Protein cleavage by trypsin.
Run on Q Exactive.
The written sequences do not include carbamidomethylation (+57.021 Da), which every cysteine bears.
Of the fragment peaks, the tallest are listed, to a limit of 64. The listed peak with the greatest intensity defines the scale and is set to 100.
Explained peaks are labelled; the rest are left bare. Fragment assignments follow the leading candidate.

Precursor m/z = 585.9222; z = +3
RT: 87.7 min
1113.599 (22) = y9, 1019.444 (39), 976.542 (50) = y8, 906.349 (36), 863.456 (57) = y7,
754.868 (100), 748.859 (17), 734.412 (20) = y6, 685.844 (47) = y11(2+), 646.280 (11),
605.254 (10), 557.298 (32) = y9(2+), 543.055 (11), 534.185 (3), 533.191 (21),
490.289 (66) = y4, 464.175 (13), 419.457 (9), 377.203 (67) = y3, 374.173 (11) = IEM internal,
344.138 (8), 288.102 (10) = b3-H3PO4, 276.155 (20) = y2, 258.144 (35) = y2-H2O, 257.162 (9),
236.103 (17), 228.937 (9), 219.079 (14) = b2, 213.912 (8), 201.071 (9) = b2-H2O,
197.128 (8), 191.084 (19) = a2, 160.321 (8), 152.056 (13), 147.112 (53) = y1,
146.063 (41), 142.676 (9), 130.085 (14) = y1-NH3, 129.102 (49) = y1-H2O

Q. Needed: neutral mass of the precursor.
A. 1754.745 Da, where the mass equals 3 times (m/z − 1.00728).

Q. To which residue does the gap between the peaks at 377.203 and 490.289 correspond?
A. Delta = 113.086; match: leucine or isoleucine (L/I) (residue mass 113.084).

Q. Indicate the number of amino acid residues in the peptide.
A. 14 residues in total.

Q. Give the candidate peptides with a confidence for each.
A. MSS[Phospho]PCHIEMILTEK
P(correct): 95%
Other candidates: none in contention

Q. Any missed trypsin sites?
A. It has none.

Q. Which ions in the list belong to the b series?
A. b2.

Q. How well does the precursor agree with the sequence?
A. Expected m/z 585.9220; deviation +0.3 ppm.